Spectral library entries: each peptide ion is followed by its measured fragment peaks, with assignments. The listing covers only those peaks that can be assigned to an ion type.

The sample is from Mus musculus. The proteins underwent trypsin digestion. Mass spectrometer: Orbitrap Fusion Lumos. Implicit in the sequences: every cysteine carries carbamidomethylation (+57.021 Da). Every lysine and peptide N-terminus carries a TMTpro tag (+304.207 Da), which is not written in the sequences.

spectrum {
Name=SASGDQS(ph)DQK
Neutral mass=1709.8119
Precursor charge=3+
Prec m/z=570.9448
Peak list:
281.679/0.06 y2-NH3(2+), 305.214/0.31 cleaved tag, 382.216/0.05 y4-H3PO4(2+), 392.246/0.19 b1, 451.319/1.00 y1,
463.283/0.33 b2, 532.304/0.06 b3-H2O, 550.314/0.27 b3, 562.351/0.29 y2-NH3, 579.378/0.19 y2,
589.324/0.06 b4-H2O, 607.336/0.32 b4, 694.403/0.06 y3, 704.353/0.04 b5-H2O, 722.362/0.67 b5,
763.424/0.08 y4-H3PO4, 850.420/0.10 b6, 1034.471/0.05 b8-H3PO4
}
Probability correct: 99%

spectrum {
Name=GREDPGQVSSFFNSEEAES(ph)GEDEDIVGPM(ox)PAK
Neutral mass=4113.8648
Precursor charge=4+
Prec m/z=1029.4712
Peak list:
120.080/0.06 imm(F), 155.081/0.05 int(PG), 199.071/0.04 int(SE-H2O), 217.081/0.06 int(SE), 227.065/0.04 int(ED-H2O),
245.076/0.09 int(ED), 245.095/0.13 int(PM(ox)), 283.140/0.03 int(PGQ), 302.116/0.06 int(GPM(ox)), 305.214/0.14 cleaved tag,
360.103/0.04 int(DED), 432.252/0.03 y5(2+), 451.319/0.56 y1, 522.357/0.11 y2, 615.823/0.05 b9(2+),
619.409/1.00 y3, 650.334/0.03 b10-H2O(2+), 702.447/0.03 y4-CH4SO, 745.380/0.04 b4-NH3, 762.405/0.76 b4,
799.500/0.07 y5-CH4SO, 856.521/0.14 y6-CH4SO, 898.438/0.03 b14-NH3(2+), 906.945/0.03 b14(2+), 920.519/0.08 y6,
1044.538/0.14 b7, 1143.607/0.06 b8, 1317.567/0.05 y21-NH3(2+), 1317.671/0.07 b10, 1436.741/0.05 a11,
1446.727/0.05 b11-H2O, 1464.738/0.12 b11, 1611.807/0.12 b12, 1725.852/0.11 b13, 1941.919/0.09 b15,
2070.967/0.11 b16, 2141.996/0.04 b17
}
Probability correct: 99%

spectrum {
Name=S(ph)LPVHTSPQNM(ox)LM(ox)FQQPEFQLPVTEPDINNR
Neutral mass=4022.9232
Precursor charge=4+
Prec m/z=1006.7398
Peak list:
120.080/0.44 imm(F), 169.133/0.09 int(PV-CO), 175.118/0.05 y1, 197.128/0.04 int(PV), 199.107/0.05 int(PE-CO),
213.086/0.03 int(PD), 227.102/0.17 int(PE), 259.107/0.03 int(EF-H2O), 276.134/0.10 int(FQ), 277.118/0.04 int(EF),
298.176/0.03 int(PVT), 305.214/0.11 cleaved tag, 374.170/0.06 int(PEF), 403.204/0.03 y3, 487.319/0.09 b2-H3PO4,
502.229/0.11 int(QPEF), 516.288/0.23 y4, 615.314/0.04 int(PEFQL), 683.439/0.06 b4-H3PO4, 711.340/0.04 y6-NH3,
723.358/0.04 b10(2+), 728.367/0.39 y6, 796.876/0.04 b11(2+), 820.498/0.06 b5-H3PO4, 857.411/0.04 y7,
921.546/0.04 b6-H3PO4, 958.457/0.20 y8, 1008.579/0.17 b7-H3PO4, 1137.557/0.04 y10-NH3, 1154.578/1.00 y10,
1267.662/0.11 y11, 1395.716/0.04 y12, 1494.767/0.07 b11-H3PO4, 1592.743/0.08 b11, 1607.849/0.05 b12-H3PO4,
1705.828/0.05 b12, 1754.883/0.10 b13-H3PO4, 1768.882/0.04 y15, 1776.865/0.09 y30(2+), 1788.867/0.05 b13-CH4SO,
1852.861/0.07 b13, 2030.019/0.07 b15-H3PO4
}
Probability correct: 98%

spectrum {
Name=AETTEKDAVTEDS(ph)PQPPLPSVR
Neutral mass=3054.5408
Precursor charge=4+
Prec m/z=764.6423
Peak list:
175.118/0.14 y1, 183.148/0.08 int(PL-CO), 195.112/0.03 int(PP), 198.123/0.03 int(PQ-CO), 211.143/0.03 int(PL),
226.118/0.13 int(PQ), 229.639/0.03 y4(2+), 231.097/0.04 int(ET), 305.214/0.10 cleaved tag, 308.196/0.08 int(PPL),
376.250/0.06 b1, 441.244/0.13 y4-NH3, 458.271/0.55 y4, 505.293/0.11 b2, 548.335/0.09 int(KD),
571.355/0.08 y5, 588.329/0.03 b3-H2O, 606.340/0.10 b3, 668.407/0.83 y6, 677.377/0.05 int(EKD),
689.376/0.09 b4-H2O, 707.388/0.06 b4, 747.450/0.03 y7-H2O, 748.432/0.13 y7-NH3, 818.418/0.03 b5-H2O,
836.430/0.06 b5, 876.491/0.16 y8-NH3, 893.514/0.09 y8, 990.570/0.08 y9, 1174.616/0.06 y11-H3PO4,
1268.731/0.19 b6, 1303.661/0.03 y12-H3PO4, 1383.756/0.71 b7, 1404.705/0.06 y13-H3PO4, 1454.794/1.00 b8,
1525.867/0.20 a9, 1553.861/0.94 b9, 1636.900/0.18 b10-H2O, 1654.908/0.28 b10, 1765.940/0.13 b11-H2O,
1783.950/0.32 b11, 1880.955/0.04 b12-H2O, 1898.977/0.15 b12, 1967.998/0.33 b13-H3PO4, 2065.051/0.13 b14-H3PO4,
2193.106/0.13 b15-H3PO4
}
Probability correct: 99%